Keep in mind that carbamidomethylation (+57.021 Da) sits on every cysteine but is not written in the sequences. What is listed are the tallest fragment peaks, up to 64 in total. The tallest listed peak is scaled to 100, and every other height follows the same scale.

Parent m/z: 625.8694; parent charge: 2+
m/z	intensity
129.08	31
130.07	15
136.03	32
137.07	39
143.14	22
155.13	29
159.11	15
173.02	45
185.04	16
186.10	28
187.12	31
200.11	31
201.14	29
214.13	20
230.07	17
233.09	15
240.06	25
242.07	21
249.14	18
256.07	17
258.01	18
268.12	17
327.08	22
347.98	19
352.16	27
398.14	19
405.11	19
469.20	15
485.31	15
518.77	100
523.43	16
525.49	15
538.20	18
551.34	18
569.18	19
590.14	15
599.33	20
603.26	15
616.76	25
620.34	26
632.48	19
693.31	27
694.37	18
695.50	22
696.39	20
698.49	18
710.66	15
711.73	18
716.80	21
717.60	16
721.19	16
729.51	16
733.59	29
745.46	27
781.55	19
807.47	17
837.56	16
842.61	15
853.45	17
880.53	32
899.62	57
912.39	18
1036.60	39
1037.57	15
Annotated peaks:
  136.03 immonium Y
  137.07 y1-H2O
  155.13 y1
  187.12 a2
  268.12 y2
  352.16 b3
  518.77 y9^2
  599.33 y5-NH3
  616.76 p-H2O^2
  729.51 y6
  842.61 y7
  899.62 y8
  1036.60 y9
  1037.57 y9 13C
Hits: {"TIHGLIYNALK(+8)": 0.99}
PTMs: a heavy SILAC label on K11
Chemical formula: C52[13C]6H95N13[15N]2O15
Error: -2.5 ppm
Matched intensity: 31%
Cleavages seen: 6 of 10
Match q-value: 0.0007
Neutral mass: 1249.724 Da

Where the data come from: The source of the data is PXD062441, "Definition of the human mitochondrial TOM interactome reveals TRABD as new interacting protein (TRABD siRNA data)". The sample under study is from Homo sapiens. Sample details: strain: HEK293 Flp-In T-REx; material: whole cell lysate; medium: SILAC DMEM high glucose with 10% dialyzed FBS; time: 72 h after siRNA transfection; silac mix: TRABD siRNA versus non-targeting siRNA. The protease used was trypsin. The instrument in this experiment was Orbitrap Ascend; ions were fragmented by HCD. MS2 resolution: low (0.5 m/z tolerance).